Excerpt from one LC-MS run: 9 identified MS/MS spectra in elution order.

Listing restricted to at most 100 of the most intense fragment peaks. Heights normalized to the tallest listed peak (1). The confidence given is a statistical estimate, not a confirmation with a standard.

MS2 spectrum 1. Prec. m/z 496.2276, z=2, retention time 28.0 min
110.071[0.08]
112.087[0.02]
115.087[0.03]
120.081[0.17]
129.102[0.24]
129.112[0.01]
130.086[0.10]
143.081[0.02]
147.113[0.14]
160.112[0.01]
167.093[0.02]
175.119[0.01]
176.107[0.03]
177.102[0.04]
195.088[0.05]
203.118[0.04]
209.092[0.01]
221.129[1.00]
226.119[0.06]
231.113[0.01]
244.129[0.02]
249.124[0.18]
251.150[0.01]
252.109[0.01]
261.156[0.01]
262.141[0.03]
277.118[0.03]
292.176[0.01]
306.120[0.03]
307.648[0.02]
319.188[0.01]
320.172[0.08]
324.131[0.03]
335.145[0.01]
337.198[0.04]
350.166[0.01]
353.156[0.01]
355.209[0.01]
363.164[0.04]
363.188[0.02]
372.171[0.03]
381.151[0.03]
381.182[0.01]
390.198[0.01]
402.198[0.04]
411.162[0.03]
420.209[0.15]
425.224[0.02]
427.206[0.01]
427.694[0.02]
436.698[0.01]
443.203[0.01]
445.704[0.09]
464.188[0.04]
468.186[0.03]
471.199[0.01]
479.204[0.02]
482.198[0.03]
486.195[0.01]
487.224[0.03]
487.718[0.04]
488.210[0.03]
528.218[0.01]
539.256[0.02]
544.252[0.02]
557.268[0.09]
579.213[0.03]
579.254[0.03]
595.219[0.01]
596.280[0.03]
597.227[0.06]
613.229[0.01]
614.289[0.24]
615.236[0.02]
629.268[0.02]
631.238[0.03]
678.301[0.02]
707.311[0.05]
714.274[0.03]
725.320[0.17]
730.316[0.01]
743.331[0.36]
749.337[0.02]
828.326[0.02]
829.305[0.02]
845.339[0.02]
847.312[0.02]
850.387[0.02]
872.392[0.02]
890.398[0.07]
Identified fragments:
- y1, 147.113
- y2, 262.141
- y3, 363.188
- y4, 420.209
- y5, 557.268
- y6, 614.289
- y6++, 307.648
- y7, 743.331
- y7++, 372.171
- y8, 890.398
- y8++, 445.704
- b2, 249.124
- b6, 629.268
- b7, 730.316
- b8, 845.339
- y1-H2O, 129.102
- y1-NH3, 130.086
- y2-H2O, 244.129
- y4-H2O, 402.198
- y5-H2O, 539.256
- y6-H2O, 596.280
- y7-H2O, 725.320
- y7-H2O++, 363.164
- y8-H2O, 872.392
- y8-H2O++, 436.698
- b2-H2O, 231.113
- a2, 221.129
- precursor-H2O++, 487.224
- precursor-NH3++, 487.718
- int GH-CO, 167.093
- int GH, 195.088
- int GHG, 252.109
- int FE, 277.118
- int EGH-H2O, 306.120
- int EGH, 324.131
- int GHGT, 353.156
- int EGHG, 381.151
- int HGTD, 411.162
- int FEGH, 471.199
- imm H, 110.071
- imm F, 120.081
Match: TFEGHGTDK - 99%
Matched intensity: 77% | Bonds covered: 8 of 8 | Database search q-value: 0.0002

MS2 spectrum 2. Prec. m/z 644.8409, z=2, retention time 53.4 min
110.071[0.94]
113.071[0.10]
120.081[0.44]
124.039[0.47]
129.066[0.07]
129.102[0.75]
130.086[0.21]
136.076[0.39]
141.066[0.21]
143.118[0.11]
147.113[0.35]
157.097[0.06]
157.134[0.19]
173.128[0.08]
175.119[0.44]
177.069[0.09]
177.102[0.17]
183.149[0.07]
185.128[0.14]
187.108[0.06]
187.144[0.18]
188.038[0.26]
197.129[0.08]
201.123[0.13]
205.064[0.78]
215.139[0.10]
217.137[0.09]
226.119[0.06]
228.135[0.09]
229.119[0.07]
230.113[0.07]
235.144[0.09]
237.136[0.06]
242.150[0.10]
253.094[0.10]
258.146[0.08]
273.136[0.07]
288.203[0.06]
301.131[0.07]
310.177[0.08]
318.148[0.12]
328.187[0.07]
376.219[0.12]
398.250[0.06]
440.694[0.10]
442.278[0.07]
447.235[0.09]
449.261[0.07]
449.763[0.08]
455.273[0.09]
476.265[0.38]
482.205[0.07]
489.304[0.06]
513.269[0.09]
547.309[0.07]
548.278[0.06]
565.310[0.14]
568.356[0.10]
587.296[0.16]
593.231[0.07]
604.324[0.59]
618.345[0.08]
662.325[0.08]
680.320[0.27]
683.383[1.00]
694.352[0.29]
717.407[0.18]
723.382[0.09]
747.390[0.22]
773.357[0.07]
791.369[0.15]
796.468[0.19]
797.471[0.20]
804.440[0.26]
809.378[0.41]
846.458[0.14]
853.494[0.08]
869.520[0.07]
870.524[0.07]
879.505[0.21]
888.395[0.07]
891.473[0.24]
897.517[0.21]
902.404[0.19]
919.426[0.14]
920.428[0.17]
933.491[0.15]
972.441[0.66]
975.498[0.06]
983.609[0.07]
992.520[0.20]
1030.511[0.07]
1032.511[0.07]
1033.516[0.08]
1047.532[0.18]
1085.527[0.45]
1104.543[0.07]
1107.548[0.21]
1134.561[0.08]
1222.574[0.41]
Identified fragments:
- y1, 147.113
- y3, 376.219
- y4, 489.304
- y5, 618.345
- y6, 747.390
- y7, 846.458
- y8, 933.491
- y9, 1047.532
- b2, 129.066
- b3, 242.150
- y1-H2O, 129.102
- y1-NH3, 130.086
- y2-NH3, 258.146
- y9-NH3, 1030.511
Match: AGINSVEELTQK - 90%
Matched intensity: 14% | Bonds covered: 9 of 11 | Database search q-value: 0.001

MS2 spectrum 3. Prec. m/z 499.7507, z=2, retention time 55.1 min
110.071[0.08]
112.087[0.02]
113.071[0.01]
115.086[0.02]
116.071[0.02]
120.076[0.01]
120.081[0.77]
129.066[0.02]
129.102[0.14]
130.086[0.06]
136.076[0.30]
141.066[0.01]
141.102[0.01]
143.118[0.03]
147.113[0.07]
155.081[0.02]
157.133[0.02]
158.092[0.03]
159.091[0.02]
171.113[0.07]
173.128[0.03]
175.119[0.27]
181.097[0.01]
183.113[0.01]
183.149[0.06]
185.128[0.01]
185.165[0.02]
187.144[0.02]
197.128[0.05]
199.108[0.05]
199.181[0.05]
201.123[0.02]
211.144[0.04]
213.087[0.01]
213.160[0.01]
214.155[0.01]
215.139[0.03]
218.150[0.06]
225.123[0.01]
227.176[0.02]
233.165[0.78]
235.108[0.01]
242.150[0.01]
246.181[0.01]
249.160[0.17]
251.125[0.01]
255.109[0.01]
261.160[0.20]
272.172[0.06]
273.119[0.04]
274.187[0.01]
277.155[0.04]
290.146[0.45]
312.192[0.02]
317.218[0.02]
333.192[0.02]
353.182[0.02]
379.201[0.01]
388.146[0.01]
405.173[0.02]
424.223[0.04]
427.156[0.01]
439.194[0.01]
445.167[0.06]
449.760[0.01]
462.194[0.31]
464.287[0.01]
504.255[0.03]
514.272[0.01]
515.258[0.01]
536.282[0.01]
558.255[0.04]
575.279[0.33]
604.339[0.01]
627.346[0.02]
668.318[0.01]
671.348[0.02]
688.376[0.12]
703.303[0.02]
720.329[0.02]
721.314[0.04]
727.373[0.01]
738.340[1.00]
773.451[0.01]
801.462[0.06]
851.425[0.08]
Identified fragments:
- y1, 175.119
- y2, 290.146
- y3, 405.173
- y4, 462.194
- y5, 575.279
- y6, 738.340
- y7, 851.425
- b2, 261.160
- b3, 424.223
- y1-NH3, 158.092
- y2-NH3, 273.119
- y3-NH3, 388.146
- y4-NH3, 445.167
- y5-NH3, 558.255
- y6-H2O, 720.329
- y6-NH3, 721.314
- a2, 233.165
- int IG-CO, 143.118
- int IG, 171.113
- int IY-CO, 249.160
- int IY, 277.155
- imm R-NH3, 112.087
- imm F, 120.081
- imm Y, 136.076
Match: FIYIGDDR - 99%
Matched intensity: 75% | Bonds covered: 7 of 7 | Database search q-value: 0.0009
Probable second peptide in the scan: TPIIAGNWK, charge 2, m/z 500.28; its peaks: y1 147.113, b2 199.108, b3 312.192, y2 333.192, y4 504.255, y6 688.376, y7 801.462

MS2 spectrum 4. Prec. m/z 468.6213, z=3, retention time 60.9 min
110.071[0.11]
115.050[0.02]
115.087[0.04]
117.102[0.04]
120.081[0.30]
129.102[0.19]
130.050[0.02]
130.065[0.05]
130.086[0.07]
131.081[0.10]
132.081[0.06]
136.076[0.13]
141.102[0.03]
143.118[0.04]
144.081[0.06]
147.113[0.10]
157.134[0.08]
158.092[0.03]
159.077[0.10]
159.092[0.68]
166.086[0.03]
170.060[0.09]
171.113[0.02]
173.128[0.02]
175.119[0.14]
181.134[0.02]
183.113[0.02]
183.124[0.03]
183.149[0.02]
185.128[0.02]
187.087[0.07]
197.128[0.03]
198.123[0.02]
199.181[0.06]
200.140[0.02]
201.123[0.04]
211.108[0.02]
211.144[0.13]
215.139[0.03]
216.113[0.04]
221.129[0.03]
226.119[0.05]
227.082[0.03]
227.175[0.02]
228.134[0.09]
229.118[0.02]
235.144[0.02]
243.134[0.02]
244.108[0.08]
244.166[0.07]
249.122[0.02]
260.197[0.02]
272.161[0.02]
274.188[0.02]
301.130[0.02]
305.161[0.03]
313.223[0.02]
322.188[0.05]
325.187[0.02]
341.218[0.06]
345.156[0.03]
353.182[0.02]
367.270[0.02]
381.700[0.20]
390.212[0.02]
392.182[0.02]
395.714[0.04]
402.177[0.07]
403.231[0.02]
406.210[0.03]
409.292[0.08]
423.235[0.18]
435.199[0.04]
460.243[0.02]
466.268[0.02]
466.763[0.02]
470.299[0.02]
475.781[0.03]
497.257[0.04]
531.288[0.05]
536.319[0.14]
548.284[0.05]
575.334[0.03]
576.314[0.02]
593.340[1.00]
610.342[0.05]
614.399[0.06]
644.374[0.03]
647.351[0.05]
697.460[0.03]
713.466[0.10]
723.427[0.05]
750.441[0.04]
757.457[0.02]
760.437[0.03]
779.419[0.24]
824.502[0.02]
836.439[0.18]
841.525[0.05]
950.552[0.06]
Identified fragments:
- y1, 175.119
- y4, 497.257
- y5, 610.342
- y6, 723.427
- y9, 950.552
- y9++, 475.781
- b2, 228.134
- b3, 341.218
- y1-NH3, 158.092
- y12-NH3++, 644.374
- b2-NH3, 211.108
- a2, 200.140
- a3, 313.223
- imm H, 110.071
Match: VQLIGGIILHQGR - 90%
Matched intensity: 11% | Bonds covered: 7 of 12 | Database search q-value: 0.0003
Probable second peptide in the scan: TGWGITFR, charge 2, m/z 469.25; its peaks: b2 159.077, y2 322.188, b3 345.156, b4 402.177, y3 423.235, y4 536.319, y5 593.340, y6 779.419, y7 836.439

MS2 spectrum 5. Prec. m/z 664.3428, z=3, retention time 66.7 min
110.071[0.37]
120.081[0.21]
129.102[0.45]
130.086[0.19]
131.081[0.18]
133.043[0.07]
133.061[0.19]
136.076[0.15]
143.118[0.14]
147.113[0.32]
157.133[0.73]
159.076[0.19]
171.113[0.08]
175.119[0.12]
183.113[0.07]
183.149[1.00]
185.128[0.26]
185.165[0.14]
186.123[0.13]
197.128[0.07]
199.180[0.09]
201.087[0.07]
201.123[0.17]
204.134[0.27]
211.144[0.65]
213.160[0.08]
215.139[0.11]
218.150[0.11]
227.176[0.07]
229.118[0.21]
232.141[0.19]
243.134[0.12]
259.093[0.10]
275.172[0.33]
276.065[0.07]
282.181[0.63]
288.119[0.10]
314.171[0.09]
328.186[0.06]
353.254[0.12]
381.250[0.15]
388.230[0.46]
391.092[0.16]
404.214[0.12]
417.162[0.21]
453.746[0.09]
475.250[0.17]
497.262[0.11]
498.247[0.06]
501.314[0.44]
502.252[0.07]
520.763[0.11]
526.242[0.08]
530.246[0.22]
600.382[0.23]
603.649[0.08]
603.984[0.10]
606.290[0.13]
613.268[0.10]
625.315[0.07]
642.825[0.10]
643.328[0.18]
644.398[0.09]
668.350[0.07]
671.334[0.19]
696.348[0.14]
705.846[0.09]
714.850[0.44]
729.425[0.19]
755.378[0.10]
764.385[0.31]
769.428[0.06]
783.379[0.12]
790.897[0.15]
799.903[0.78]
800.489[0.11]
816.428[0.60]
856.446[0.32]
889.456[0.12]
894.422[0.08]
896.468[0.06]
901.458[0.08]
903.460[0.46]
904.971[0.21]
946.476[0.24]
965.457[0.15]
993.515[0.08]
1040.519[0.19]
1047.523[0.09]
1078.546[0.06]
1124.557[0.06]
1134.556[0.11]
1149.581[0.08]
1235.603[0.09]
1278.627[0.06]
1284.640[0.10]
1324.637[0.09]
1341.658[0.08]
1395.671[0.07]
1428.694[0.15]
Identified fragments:
- y1, 175.119
- y2, 232.141
- y4, 388.230
- y5, 501.314
- y6, 600.382
- y7, 729.425
- y8, 889.456
- y9, 946.476
- y10, 1047.523
- y11, 1134.556
- y12, 1235.603
- b2, 159.076
- b3, 288.119
- b4, 417.162
- b5, 530.246
- b6, 643.328
- b6-H2O, 625.315
- a2, 131.081
- a5, 502.252
- imm C(cam), 133.043
Match: SAEEIILTSTGC[+57.0215]EVLGVGR - 99%
Matched intensity: 19% | Bonds covered: 16 of 18 | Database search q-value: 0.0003
Probable second peptide in the scan: ALPLAVSGPFHSPLMAEAGK, charge 3, m/z 665.02; its peaks: y1 147.113, b2 185.128, y2 204.134, y3 275.172, b3 282.181, y4 404.214, y5 475.250, y6 606.290, y8 816.428, y9 903.460, y10 1040.519, y12 1284.640, y13 1341.658, y14 1428.694

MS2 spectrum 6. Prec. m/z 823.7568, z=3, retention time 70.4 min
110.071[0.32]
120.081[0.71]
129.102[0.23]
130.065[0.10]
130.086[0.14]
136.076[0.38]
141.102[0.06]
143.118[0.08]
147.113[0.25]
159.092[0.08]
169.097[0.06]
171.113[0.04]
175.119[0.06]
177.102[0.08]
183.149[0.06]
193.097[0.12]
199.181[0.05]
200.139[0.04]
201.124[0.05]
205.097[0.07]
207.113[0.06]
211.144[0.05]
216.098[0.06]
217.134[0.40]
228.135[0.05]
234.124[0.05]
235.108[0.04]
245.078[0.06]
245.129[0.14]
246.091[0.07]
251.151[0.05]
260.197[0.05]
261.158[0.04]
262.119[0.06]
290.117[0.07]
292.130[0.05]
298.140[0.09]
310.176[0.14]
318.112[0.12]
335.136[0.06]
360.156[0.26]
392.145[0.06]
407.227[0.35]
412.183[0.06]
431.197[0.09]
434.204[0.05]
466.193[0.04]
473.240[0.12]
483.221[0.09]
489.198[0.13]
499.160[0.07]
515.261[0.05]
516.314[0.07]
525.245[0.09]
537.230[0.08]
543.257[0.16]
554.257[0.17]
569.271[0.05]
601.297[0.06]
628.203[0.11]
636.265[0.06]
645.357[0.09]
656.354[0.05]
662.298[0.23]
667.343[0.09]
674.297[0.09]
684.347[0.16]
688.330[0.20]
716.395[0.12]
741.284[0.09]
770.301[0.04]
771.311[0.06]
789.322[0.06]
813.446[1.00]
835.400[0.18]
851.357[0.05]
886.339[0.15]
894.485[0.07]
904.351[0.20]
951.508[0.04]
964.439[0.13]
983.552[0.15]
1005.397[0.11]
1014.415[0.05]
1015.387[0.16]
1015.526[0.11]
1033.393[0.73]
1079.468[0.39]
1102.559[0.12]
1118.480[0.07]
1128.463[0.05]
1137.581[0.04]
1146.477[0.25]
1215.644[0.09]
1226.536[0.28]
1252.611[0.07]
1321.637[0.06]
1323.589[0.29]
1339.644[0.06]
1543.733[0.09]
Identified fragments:
- y1, 147.113
- y2, 260.197
- y5, 516.314
- y6, 645.357
- y7, 716.395
- y8, 813.446
- y8++, 407.227
- y10, 983.552
- b3, 335.136
- b4, 434.204
- b6, 684.347
- b8, 894.485
- b9, 951.508
- b10, 1137.581
- b11, 1252.611
- b12, 1339.644
- b14, 1543.733
- y1-H2O, 129.102
- y1-NH3, 130.086
- b3-NH3, 318.112
- b12-H2O, 1321.637
- a2, 193.097
- a6, 656.354
- int SFG, 292.130
- int PAE, 298.140
- int PAEN, 412.183
- int PAENA, 483.221
- int PAENAA, 554.257
- int PIGWD, 569.271
- imm H, 110.071
- imm F, 120.081
- imm Y, 136.076
- imm W, 159.092
Match: GYNVLHPIGWDSFGLPAENAAIK - 99%
Matched intensity: 41% | Bonds covered: 16 of 22 | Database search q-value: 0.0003
Probable second peptide in the scan: EYLHMDDEIPFDEFSQYYK, charge 3, m/z 823.69; its peaks: y2 310.176, y3 473.240, b4 543.257, y4 601.297, b5 674.297, y5 688.330, b6 789.322, y6 835.400, b7 904.351, y7 964.439, b8 1033.393, y8 1079.468, b9 1146.477, y9 1226.536, y10 1323.589

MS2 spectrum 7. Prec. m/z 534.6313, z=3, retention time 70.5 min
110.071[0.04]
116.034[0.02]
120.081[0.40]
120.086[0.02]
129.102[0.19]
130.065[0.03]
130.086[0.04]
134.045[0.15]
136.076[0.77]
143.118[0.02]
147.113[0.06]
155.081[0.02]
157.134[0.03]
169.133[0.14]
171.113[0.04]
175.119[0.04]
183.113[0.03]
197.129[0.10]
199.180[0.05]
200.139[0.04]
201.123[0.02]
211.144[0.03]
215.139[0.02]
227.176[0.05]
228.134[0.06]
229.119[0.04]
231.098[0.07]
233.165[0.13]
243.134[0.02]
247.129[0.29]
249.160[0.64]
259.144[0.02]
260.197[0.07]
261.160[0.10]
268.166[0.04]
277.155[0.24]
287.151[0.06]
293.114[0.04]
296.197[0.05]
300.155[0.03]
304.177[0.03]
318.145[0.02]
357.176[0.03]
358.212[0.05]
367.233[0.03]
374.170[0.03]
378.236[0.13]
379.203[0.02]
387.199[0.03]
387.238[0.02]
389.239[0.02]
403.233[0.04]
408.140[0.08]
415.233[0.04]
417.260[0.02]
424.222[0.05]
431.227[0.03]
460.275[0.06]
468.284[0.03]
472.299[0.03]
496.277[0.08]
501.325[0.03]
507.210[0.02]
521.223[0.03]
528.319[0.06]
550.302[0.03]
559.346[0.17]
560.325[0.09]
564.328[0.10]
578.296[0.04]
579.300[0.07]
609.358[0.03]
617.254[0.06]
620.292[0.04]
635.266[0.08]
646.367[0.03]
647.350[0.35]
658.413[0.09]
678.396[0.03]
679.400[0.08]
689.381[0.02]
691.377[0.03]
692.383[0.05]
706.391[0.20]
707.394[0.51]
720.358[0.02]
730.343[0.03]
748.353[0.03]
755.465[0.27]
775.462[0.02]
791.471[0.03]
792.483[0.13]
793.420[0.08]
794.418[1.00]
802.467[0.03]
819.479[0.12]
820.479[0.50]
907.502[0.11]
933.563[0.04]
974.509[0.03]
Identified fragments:
- y1, 147.113
- y2, 260.197
- y3, 389.239
- y4, 460.275
- y5, 559.346
- y6, 658.413
- y7, 755.465
- y7++, 378.236
- b2, 228.134
- b5, 635.266
- b6, 748.353
- y1-H2O, 129.102
- y1-NH3, 130.086
- b3-NH3, 374.170
- b5-H2O, 617.254
- b6-H2O, 730.343
- a2, 200.139
- a6, 720.358
- int VPV, 296.197
- int VAE, 300.155
- int PVVA, 367.233
- int YED, 408.140
- int PVVAE, 496.277
- int VYED, 507.210
- int YEDL, 521.223
- int PVVAEL, 609.358
- imm Y, 136.076
Match: QVYEDLVPVVAELK - 99%
Matched intensity: 27% | Bonds covered: 10 of 13 | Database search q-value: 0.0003

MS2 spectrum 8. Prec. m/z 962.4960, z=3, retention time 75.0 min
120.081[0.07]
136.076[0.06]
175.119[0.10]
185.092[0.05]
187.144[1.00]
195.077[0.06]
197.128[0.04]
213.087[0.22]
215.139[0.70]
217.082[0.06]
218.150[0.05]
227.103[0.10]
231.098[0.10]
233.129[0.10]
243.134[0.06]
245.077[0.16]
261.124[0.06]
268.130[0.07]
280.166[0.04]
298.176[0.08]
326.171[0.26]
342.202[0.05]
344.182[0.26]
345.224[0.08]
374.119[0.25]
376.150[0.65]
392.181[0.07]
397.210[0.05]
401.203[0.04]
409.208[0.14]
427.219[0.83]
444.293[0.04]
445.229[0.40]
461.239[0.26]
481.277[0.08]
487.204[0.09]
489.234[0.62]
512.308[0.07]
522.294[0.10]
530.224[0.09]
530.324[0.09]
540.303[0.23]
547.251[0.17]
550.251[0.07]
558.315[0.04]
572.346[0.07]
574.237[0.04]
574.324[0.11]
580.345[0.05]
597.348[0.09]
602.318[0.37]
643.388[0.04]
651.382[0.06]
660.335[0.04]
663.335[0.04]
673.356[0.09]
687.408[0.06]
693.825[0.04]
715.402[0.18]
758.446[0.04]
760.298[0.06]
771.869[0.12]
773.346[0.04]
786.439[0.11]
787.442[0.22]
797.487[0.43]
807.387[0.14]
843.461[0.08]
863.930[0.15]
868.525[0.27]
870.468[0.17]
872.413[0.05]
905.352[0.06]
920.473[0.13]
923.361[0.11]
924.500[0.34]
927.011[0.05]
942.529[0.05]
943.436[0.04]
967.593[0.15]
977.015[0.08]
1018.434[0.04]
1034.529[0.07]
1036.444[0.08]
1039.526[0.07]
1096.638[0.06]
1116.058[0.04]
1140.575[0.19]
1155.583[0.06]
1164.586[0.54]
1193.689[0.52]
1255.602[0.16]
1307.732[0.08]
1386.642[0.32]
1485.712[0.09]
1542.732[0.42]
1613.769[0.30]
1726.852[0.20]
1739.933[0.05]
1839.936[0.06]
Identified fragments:
- y1, 175.119
- y3, 345.224
- y4, 444.293
- y5, 572.346
- y6, 643.388
- y8, 787.442
- y9, 924.500
- y10, 1039.526
- y11, 1140.575
- y12, 1255.602
- y13, 1386.642
- y13++, 693.825
- y14, 1485.712
- y15, 1542.732
- y15++, 771.869
- y16, 1613.769
- y16++, 807.387
- y17, 1726.852
- y17++, 863.930
- y18, 1839.936
- y18++, 920.473
- y19++, 977.015
- y20++, 1034.529
- y21++, 1116.058
- y22++, 1164.586
- b2, 215.139
- b3, 344.182
- b4, 445.229
- b5, 558.315
- y22-H2O++, 1155.583
- b2-H2O, 197.128
- b3-H2O, 326.171
- b4-H2O, 427.219
- b5-H2O, 540.303
- a2, 187.144
- int ET-H2O, 213.087
- int DT, 217.082
- int ET, 231.098
- int PY-CO, 233.129
- int IE, 243.134
- int PY, 261.124
- int DII, 342.202
- int PYD, 376.150
- int YDI, 392.181
- int IPYD, 489.234
- int PYDII, 602.318
- int PYDIIL, 715.402
- imm Y, 136.076
Match: TIETIPYDIILAGVMDTDHGSAQVAVR - 99%
Matched intensity: 66% | Bonds covered: 23 of 26 | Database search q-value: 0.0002

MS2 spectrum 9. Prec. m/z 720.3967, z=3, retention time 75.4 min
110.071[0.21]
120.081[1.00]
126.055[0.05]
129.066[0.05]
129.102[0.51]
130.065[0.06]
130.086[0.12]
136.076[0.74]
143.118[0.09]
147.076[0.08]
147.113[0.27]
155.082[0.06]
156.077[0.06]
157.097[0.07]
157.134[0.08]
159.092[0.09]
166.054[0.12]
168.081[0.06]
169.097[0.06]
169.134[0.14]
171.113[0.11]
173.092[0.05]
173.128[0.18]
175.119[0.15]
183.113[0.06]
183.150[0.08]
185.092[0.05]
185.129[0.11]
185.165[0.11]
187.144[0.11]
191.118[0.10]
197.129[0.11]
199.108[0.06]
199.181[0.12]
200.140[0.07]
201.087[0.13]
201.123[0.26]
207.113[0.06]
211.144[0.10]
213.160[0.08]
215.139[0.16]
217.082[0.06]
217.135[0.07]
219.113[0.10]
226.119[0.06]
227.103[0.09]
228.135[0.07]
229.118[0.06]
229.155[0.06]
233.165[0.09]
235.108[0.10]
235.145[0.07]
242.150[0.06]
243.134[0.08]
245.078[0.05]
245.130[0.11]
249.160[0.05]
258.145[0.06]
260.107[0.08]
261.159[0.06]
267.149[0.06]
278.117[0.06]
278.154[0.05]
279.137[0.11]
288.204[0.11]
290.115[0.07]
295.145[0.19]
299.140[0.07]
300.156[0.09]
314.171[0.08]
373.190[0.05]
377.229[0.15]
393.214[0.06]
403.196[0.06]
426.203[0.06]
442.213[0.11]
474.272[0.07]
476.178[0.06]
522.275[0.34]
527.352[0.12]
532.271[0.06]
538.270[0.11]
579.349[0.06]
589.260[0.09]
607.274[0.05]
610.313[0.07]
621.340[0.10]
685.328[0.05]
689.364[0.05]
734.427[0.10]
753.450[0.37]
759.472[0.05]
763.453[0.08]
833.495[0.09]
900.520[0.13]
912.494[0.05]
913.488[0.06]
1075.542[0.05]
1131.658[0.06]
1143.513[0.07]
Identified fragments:
- y1, 147.113
- y3++, 187.144
- y5, 527.352
- y7, 753.450
- y7++, 377.229
- y8, 900.520
- b2, 157.097
- b10, 1075.542
- y1-NH3, 130.086
- a2, 129.102
- imm F, 120.081
- imm Y, 136.076
Match: VGNIGTQELYALFPEGPLLK - 90%
Matched intensity: 32% | Bonds covered: 7 of 19 | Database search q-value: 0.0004

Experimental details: Protease for the digest: trypsin. The peptide ions were fragmented by HCD; the mass spectrometer was Orbitrap Exploris 480.